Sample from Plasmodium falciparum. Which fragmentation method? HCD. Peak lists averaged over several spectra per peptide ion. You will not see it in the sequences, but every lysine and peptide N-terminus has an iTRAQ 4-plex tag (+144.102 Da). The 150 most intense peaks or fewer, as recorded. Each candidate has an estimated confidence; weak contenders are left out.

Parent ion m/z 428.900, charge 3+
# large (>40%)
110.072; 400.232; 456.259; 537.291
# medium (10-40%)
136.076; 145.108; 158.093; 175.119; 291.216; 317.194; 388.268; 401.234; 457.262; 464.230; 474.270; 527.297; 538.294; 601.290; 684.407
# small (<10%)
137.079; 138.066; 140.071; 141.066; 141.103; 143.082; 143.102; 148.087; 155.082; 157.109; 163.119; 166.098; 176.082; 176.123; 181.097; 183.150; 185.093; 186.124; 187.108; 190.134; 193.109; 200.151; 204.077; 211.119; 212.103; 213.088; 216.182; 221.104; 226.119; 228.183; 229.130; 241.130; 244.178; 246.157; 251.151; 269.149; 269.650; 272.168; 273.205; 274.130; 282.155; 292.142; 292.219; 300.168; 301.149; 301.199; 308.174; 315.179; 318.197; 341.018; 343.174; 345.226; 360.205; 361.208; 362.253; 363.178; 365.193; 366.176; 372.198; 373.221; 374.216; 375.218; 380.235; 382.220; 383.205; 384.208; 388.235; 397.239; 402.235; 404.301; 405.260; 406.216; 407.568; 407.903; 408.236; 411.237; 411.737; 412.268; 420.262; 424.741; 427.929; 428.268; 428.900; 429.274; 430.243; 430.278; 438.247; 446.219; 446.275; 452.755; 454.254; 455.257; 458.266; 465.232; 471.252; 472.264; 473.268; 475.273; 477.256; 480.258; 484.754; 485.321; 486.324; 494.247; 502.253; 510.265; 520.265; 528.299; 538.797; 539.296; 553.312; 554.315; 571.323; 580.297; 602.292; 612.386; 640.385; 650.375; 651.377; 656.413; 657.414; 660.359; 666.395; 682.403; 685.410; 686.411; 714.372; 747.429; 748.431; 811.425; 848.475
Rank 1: VETPLHM(+15.99)AAR
Probability correct: 0.99
Molecular formula: C52[13C]3H93N16[15N]O16S
Theoretical neutral mass: 1283.6778 Da
Intensity explained: 72%
Marked peaks:
110.072,imm(H)
143.082,AA internal
145.108,intact tag
157.109,y1-H2O
158.093,y1-NH3
175.119,y1
176.123,y1 isotope
216.182,a1
229.130,y2-NH3
244.178,b1
246.157,y2
251.151,LH internal
269.149,y5-CH4SO^2
269.650,y5-CH4SO^2 isotope
300.168,y3-NH3
301.149,y5^2
317.194,y3
318.197,y3 isotope
345.226,a2
373.221,b2
374.216,y7-CH4SO^2
400.232,y4-CH4SO
401.234,y4-CH4SO isotope
402.235,y4-CH4SO 2nd isotope
406.216,y7^2
407.568,p-CH4SO^3
407.903,p-CH4SO^3 isotope
408.236,p-CH4SO^3 2nd isotope
411.237,b6^2
411.737,b6^2 isotope
428.900,p^3
446.219,y4-H2O
446.275,a3
456.259,b3-H2O
457.262,b3-H2O isotope
458.266,b3-H2O 2nd isotope
464.230,y4
465.232,y4 isotope
474.270,b3
475.273,b3 isotope
484.754,b7^2
537.291,y5-CH4SO
538.294,y5-CH4SO isotope
539.296,y5-CH4SO 2nd isotope
553.312,b4-H2O
554.315,b4-H2O isotope
571.323,b4
601.290,y5
602.292,y5 isotope
650.375,y6-CH4SO
651.377,y6-CH4SO isotope
656.413,a5
657.414,a5 isotope
666.395,b5-H2O
684.407,b5
685.410,b5 isotope
686.411,b5 2nd isotope
714.372,y6
747.429,y7-CH4SO
748.431,y7-CH4SO isotope
811.425,y7
848.475,y8-CH4SO